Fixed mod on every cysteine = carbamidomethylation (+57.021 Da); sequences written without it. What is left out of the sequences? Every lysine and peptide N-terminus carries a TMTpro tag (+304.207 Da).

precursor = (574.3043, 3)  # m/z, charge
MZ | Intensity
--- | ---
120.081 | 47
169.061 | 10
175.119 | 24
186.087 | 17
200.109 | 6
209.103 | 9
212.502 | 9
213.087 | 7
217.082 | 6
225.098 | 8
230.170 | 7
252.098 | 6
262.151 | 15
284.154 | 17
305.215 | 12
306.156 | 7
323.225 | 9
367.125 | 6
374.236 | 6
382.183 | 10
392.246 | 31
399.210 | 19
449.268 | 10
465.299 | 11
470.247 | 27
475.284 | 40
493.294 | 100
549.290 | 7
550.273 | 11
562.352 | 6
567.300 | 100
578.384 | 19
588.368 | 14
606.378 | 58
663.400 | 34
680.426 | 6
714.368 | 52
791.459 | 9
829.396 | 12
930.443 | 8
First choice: STLGQTDFPAHSR (confident, 99%)
Chemical formula: C68[13C]7H118N20[15N]2O24
Calculated monoisotopic mass: 1719.8865 Da
Matched intensity: 90%
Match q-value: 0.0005
From protein: Chromodomain-helicase-DNA-binding protein 2 (Chd2, E9PZM4)
Precursor neutral mass: 1719.891 Da
Peak identities: 175.12 [y1] | 262.15 [y2] | 399.21 [y3] | 200.11 [y3²⁺] | 470.25 [y4] | 567.30 [y5] | 284.15 [y5²⁺] | 714.37 [y6] | 829.40 [y7] | 930.44 [y8] | 392.25 [b1] | 493.29 [b2] | 606.38 [b3] | 663.40 [b4] | 791.46 [b5] | 382.18 [y3-NH3] | 549.29 [y5-H2O] | 550.27 [y5-NH3] | 475.28 [b2-H2O] | 588.37 [b3-H2O] | 465.30 [a2] | 578.38 [a3] | 186.09 [int GQ] | 209.10 [int AH] | 217.08 [int TD] | 225.10 [int HS] | 306.16 [int PAH] | 120.08 [F immonium] | 305.22 [whole tag]

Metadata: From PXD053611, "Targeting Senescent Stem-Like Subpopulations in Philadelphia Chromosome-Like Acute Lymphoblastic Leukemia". The sample material stems from Mus musculus. Enzymatic digestion was performed using trypsin. Recorded with HCD fragmentation (instrument: Q Exactive HF).